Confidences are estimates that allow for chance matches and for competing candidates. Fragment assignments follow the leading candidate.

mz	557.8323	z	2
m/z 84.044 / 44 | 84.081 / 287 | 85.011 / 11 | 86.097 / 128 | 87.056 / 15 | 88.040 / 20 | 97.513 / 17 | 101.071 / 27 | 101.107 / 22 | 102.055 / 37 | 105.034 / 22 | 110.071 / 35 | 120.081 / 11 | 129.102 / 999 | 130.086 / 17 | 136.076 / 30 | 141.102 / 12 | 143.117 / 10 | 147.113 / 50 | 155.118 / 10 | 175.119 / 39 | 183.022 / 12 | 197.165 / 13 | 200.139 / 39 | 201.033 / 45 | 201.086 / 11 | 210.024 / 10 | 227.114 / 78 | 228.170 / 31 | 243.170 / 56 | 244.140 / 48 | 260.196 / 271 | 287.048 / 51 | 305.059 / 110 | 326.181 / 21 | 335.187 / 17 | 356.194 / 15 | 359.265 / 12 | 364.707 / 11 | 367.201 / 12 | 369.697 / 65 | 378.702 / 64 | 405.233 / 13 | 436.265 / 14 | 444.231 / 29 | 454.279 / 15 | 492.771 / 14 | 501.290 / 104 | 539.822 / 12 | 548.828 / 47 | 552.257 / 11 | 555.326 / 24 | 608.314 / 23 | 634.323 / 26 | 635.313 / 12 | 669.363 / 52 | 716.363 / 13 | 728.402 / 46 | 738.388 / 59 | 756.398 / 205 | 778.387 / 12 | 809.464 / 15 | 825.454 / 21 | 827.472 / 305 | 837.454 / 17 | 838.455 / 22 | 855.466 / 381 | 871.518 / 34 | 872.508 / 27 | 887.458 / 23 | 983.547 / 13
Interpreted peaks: y2 +KL at 260.196, y3 +V at 359.265, y8 at 871.518, y8++ at 436.265, b2 +SR at 244.140, b4 +PL at 454.279, b5 +T at 555.326, b6 +N at 669.363, b6++ at 335.187, b7 +S at 756.398, b7++ at 378.702, b8 +V at 855.466, y2-NH3 at 243.170, b2-NH3 at 227.114, b6-H2O++ at 326.181, b7-H2O at 738.388, b7-H2O++ at 369.697, b8-H2O at 837.454, a7 at 728.402, a8 at 827.472, parent-H2O++ at 548.828, imm(K-NH3) at 84.081, imm(L/I) at 86.097, imm(N) at 87.056, imm(K) at 101.107
Ranked matches:
#1 SRPLTNSVKL [firm]
Elemental formula: C48H87N15O15
Precursor mass error: -0.5 ppm
Intensity explained: 52%
Bonds covered: 6 of 9
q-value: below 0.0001
Protein's organism: Homo sapiens
Neutral mass: 1113.650 Da

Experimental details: Organisms in this study: Homo sapiens and Mus musculus. The digesting enzyme was trypsin. The data come from Q Exactive.